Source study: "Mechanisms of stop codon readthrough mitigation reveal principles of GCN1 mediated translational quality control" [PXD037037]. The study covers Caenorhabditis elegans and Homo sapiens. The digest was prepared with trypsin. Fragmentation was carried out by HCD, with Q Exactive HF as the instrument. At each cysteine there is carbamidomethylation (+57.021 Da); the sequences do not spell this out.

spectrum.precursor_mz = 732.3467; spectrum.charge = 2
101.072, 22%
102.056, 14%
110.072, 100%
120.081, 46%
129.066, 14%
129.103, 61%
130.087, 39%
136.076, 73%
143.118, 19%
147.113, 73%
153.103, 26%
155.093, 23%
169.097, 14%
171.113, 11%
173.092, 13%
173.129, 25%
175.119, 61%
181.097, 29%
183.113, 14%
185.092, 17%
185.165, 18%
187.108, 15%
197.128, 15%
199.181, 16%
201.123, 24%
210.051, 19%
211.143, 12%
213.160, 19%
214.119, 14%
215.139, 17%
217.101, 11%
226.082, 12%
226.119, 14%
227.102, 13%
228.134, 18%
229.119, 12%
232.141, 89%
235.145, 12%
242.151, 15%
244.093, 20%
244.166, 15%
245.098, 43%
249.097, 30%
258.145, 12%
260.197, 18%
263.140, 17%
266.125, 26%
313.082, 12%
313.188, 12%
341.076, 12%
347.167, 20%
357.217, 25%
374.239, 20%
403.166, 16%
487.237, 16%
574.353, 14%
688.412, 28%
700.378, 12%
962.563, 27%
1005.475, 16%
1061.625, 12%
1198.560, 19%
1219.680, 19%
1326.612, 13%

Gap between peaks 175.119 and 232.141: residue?
That is a gap of 57.022, so it matches glycine (G) (residue mass 57.021).

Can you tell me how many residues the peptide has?
11 residues.

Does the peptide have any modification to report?
Yes, report deamidation on N9.

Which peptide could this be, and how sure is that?
HQNQFLYWN(deam)GR
Est. probability: 98%

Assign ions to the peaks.
Imm-Q = 101.072 | Imm-H = 110.072 | Imm-F = 120.081 | Imm-Y = 136.076 | y1 = 175.119 | y2 = 232.141 | b2-NH3 = 249.097 | b2 = 266.125 | y3 = 347.167 | y9 = 1198.560 | y10 = 1326.612

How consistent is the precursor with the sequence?
The m/z should be 732.3444 in theory, so the error is +3.2 ppm.